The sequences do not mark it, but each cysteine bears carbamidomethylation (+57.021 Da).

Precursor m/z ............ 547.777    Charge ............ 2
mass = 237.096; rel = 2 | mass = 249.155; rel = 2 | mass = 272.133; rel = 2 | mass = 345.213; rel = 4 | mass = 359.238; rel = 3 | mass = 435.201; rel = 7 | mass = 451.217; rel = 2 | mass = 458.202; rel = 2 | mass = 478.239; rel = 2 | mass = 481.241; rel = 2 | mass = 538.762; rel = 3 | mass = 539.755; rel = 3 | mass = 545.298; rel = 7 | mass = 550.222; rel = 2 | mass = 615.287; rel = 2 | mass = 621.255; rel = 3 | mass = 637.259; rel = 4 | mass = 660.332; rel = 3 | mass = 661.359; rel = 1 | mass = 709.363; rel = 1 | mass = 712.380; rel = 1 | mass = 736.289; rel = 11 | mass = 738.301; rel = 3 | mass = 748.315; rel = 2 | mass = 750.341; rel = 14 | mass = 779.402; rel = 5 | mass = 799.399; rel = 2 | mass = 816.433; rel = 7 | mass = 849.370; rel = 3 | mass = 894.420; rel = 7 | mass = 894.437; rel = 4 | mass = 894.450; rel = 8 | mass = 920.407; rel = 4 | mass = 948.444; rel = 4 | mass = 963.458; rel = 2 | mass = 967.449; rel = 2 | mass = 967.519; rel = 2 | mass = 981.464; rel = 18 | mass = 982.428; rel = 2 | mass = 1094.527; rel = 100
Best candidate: ISDYRDPTK
Certainty: near certain
PTMs: none | Bonds covered: 5 of 8 | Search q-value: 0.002 | From protein: Aminopeptidase N (CCNA_03680, A0A0H3CCT8) | Organism: Caulobacter vibrioides | Precursor neutral mass: 1093.539 Da | Termini: one end was not made by the enzyme | Order not shown by the fragments: Y4-D6, P7-T8
Fragment matches: {"y3": 345.213, "internal DYR": 435.201, "internal DYRD": 550.222, "b6": 750.341, "y6": 779.402, "y7": 894.437, "b8": 948.444, "y8-H2O": 963.458, "y8": 981.464}

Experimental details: Taxonomy: Caulobacter vibrioides NA1000. Sample conditions: strain: NA1000; material: whole cells. Peptides were generated by digestion with trypsin. The data come from timsTOF Pro.